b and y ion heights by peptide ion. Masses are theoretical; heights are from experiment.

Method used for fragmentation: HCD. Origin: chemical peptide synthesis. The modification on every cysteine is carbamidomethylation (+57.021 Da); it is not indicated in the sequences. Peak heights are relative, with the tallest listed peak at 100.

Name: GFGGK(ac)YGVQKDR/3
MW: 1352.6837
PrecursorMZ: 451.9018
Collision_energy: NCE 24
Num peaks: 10
175.119 2 y1
205.097 7 b2
418.241 2 y3
433.230 9 y7²⁺
518.283 4 y8²⁺
546.299 2 y4
546.793 8 y9²⁺
575.304 100 y10²⁺
702.389 5 y6
865.453 5 y7

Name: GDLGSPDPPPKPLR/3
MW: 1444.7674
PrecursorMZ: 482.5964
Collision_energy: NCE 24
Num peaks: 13
173.056 2 b2
286.140 3 b3
343.161 1 b4
354.232 4 y6²⁺
402.758 100 y7²⁺
430.193 3 b5
508.798 13 y9²⁺
552.314 9 y10²⁺
580.825 26 y11²⁺
610.404 2 y5
637.367 3 y12²⁺
707.456 2 y6
804.509 5 y7

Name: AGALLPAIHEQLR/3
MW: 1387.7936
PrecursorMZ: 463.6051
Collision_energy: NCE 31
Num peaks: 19
129.066 14 b2
175.119 5 y1
200.103 14 b3
288.203 2 y2
313.187 6 b4
341.685 9 y5²⁺
398.227 9 y6²⁺
416.262 3 y3
433.746 8 y7²⁺
482.272 100 y8²⁺
538.814 22 y9²⁺
545.304 10 y4
595.356 1 y10²⁺
659.385 1 y12²⁺
682.363 26 y5
795.447 10 y6
866.484 10 y7
963.537 29 y8
1076.621 1 y9

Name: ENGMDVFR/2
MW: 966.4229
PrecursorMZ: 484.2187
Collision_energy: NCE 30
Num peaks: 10
175.119 18 y1
244.093 5 b2
301.114 3 b3
322.187 43 y2
334.165 1 y5²⁺
421.256 41 y3
536.283 100 y4
667.323 15 y5
724.345 56 y6
838.388 5 y7

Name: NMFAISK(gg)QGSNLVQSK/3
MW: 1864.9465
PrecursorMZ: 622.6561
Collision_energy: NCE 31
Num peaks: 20
147.113 22 y1
234.145 49 y2
246.091 72 b2
362.203 61 y3
393.159 62 b3
461.272 39 y4
464.196 21 b4
574.356 15 y5
577.280 5 b5
601.828 28 y10²⁺
645.344 74 y11²⁺
688.399 18 y6
701.886 34 y12²⁺
737.405 41 y13²⁺
775.431 26 y7
810.939 60 y14²⁺
832.452 100 y8
960.511 56 y9
1202.649 10 y10
1289.681 24 y11

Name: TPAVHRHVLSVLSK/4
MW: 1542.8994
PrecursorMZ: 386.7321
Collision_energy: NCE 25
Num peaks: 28
147.113 8 y1
174.118 1 y3²⁺
199.108 2 b2
234.145 16 y2
294.852 3 y8³⁺
300.172 2 b8³⁺
337.866 3 b9³⁺
347.229 20 y3
366.877 2 b10³⁺
369.213 2 b4
392.572 3 y10³⁺
400.220 14 b7²⁺
425.595 2 y11³⁺
441.774 4 y8²⁺
446.297 5 y4
449.274 16 y12³⁺
449.754 12 b8²⁺
481.625 100 y13³⁺
506.296 4 b9²⁺
519.825 1 y9²⁺
533.329 25 y5
549.812 11 b10²⁺
588.354 8 y10²⁺
599.346 3 b11²⁺
637.888 9 y11²⁺
646.413 6 y6
673.407 10 y12²⁺
799.432 2 b7

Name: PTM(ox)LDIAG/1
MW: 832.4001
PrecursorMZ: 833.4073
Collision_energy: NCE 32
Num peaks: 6
199.108 8 b2
346.143 48 b3
459.227 22 b4
574.254 100 b5
687.338 14 b6
758.375 7 b7

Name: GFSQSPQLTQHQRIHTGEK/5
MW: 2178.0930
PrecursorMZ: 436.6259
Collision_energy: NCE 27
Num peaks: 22
147.113 16 y1
205.097 28 b2
292.129 4 b3
333.177 4 y3
369.200 2 y9³⁺
411.886 2 y10³⁺
420.188 3 b4
420.738 4 y7²⁺
434.225 13 y4
445.569 28 y11³⁺
483.264 57 y12³⁺
484.767 11 y8²⁺
507.220 7 b5
525.950 11 y13³⁺
553.297 45 y9²⁺
558.301 100 y14³⁺
571.283 7 y5
587.311 52 y15³⁺
617.326 14 y10²⁺
667.850 46 y11²⁺
724.392 51 y12²⁺
788.421 24 y13²⁺

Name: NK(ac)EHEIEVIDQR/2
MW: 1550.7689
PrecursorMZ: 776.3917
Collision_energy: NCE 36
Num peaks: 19
175.119 13 y1
285.156 28 b2
303.178 100 y2
414.198 16 b3
418.204 6 y3
531.289 7 y4
551.257 9 b4
569.796 4 y9²⁺
630.357 13 y5
680.300 18 b5
759.400 23 y6
793.384 3 b6
872.484 30 y7
922.427 10 b7
1001.526 27 y8
1021.495 3 b8
1138.585 25 y9
1249.606 4 b10
1267.628 12 y10

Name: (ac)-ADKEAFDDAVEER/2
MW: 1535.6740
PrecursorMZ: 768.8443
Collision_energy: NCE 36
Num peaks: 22
175.119 60 y1
229.082 6 b2
304.162 74 y2
357.177 14 b3
433.204 18 y3
486.219 48 b4
503.212 1 b9²⁺
532.273 10 y4
557.257 16 b5
603.310 92 y5
654.807 8 y11²⁺
704.325 1 b6
712.320 3 y12²⁺
718.337 59 y6
819.352 2 b7
833.364 40 y7
934.379 1 b8
980.432 61 y8
1005.416 1 b9
1051.469 100 y9
1180.512 61 y10
1308.607 4 y11